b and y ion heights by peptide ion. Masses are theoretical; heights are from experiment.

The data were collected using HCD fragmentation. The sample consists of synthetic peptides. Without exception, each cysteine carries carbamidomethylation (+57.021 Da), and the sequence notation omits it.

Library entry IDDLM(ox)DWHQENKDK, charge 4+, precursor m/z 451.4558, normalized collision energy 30
-----
147.113,40% = y1
229.118,33% = b2
262.140,24% = y2
344.145,30% = b3
362.177,5% = y8^3+
390.235,6% = y3
449.723,34% = y7^2+
457.229,6% = b4
487.226,15% = y11^3+
525.568,2% = y12^3+
542.762,45% = y8^2+
600.276,64% = y9^2+
633.320,17% = y5
673.793,100% = y10^2+
730.335,38% = y11^2+
761.379,24% = y6
787.849,3% = y12^2+
898.438,18% = y7
1084.517,3% = y8
1199.544,4% = y9
-----

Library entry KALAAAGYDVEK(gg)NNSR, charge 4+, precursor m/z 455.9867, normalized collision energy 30
-----
175.119,13% = y1
200.139,5% = b2
262.151,14% = y2
263.671,6% = b6^2+
313.223,5% = b3
366.691,10% = y5^2+
376.194,19% = y3
384.261,29% = b4
431.212,17% = y6^2+
455.298,100% = b5
480.746,22% = y7^2+
490.237,50% = y4
526.335,15% = b6
538.260,26% = y8^2+
583.356,45% = b7
619.792,15% = y9^2+
648.302,14% = y10^2+
683.821,8% = y11^2+
732.375,41% = y5
861.417,65% = y6
960.486,11% = y7
1075.513,12% = y8
-----

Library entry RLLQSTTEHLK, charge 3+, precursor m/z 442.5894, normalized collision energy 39
-----
147.113,39% = y1
256.171,3% = b4^2+
260.197,17% = y2
270.192,69% = b2
314.177,3% = y5^2+
383.277,100% = b3
397.256,29% = y3
511.335,39% = b4
526.298,12% = y4
598.367,11% = b5
627.346,23% = y5
728.394,8% = y6
815.426,11% = y7
929.505,3% = b8
-----

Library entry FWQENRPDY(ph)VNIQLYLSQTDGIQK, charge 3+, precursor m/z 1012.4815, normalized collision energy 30
-----
147.113,4% = y1
275.171,12% = y2
334.155,12% = b2
388.255,4% = y3
445.277,22% = y4
537.244,5% = b8^2+
560.304,11% = y5
658.758,19% = b9^2+
661.352,27% = y6
708.293,19% = b10^2+
765.314,77% = b11^2+
789.410,25% = y7
821.856,57% = b12^2+
861.400,23% = b6
876.442,100% = y8
885.885,46% = b13^2+
942.427,31% = b14^2+
989.526,64% = y9
1023.959,9% = b15^2+
1073.480,10% = b8
1152.589,74% = y10
1265.674,45% = y11
1316.510,8% = b9
1393.732,17% = y12
1415.578,20% = b10
1529.621,17% = b11
1642.705,11% = b12
-----

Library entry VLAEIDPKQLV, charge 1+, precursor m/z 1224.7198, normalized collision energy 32
-----
118.086,3% = y1
213.160,7% = b2
284.197,9% = b3
359.229,7% = y3
413.239,16% = b4
487.324,8% = y4
526.324,5% = b5
584.377,100% = y5
641.350,13% = b6
699.404,8% = y6
866.498,6% = b8
994.557,24% = b9
1012.567,3% = y9
1107.641,17% = b10
1125.651,3% = y10
-----

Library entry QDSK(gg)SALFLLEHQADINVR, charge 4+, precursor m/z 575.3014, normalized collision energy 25
-----
175.119,5% = y1
244.093,3% = b2
366.170,3% = b6^2+
388.230,5% = y3
422.712,9% = b7^2+
436.574,2% = y11^3+
476.752,15% = y8^2+
485.597,8% = y12^3+
496.246,6% = b8^2+
501.314,7% = y4
541.273,17% = y9^2+
552.788,4% = b9^2+
575.981,12% = y15^3+
597.815,62% = y10^2+
616.341,7% = y5
654.357,81% = y11^2+
685.704,14% = y17^3+
687.378,9% = y6
727.891,100% = y12^2+
731.332,3% = b6
784.433,22% = y13^2+
815.437,8% = y7
819.952,8% = y14^2+
844.416,8% = b7
952.496,3% = y8
991.484,3% = b8
-----